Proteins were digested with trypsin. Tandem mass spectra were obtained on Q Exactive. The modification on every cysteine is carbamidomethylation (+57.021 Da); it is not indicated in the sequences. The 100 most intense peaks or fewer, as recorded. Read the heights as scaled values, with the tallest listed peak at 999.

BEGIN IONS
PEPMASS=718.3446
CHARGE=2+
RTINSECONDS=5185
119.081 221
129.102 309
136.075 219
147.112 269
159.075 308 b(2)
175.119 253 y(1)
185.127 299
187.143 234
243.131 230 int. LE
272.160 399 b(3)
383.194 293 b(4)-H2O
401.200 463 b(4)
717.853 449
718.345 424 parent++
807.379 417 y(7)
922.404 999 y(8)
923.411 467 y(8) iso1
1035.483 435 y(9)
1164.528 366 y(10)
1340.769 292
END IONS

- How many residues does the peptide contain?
  It contains 13 residues.

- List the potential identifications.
  TGLEIDSTNVACR 99%